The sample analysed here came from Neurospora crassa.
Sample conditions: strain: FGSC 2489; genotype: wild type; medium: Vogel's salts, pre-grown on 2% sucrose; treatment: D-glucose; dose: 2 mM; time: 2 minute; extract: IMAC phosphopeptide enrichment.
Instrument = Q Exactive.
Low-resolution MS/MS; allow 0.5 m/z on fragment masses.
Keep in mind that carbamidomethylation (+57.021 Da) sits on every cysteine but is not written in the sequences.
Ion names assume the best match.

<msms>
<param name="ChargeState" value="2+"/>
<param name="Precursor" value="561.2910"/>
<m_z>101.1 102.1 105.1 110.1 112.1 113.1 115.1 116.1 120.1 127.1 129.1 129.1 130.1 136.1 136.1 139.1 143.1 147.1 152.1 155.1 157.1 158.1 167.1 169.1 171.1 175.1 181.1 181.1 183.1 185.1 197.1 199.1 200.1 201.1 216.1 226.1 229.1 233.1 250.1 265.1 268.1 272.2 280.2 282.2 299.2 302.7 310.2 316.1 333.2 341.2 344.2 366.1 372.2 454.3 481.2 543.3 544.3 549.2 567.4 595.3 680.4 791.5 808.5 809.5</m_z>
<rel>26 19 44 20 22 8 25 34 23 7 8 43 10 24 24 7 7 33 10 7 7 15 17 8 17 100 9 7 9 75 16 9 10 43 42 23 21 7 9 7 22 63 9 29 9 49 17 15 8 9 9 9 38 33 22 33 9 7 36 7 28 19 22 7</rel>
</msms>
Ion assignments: 175.1 y1 | 567.4 y4 | 680.4 y5 | 808.5 y6 | 201.1 b2 | 157.1 y1-H2O | 158.1 y1-NH3 | 549.2 y4-H2O | 183.1 b2-H2O | 791.5 y6-NH3 or a7 | 809.5 y6 13C
Candidate peptides: {"SLLQLS[Phospho]PQR": "99%"}
Precursor mass error: +2.9 ppm
Share of listed intensity explained: 21%
Bonds covered: 5 of 8
Precursor neutral mass: 1120.567 Da
Residues whose order the peaks leave open: S1-L2, S6-Q8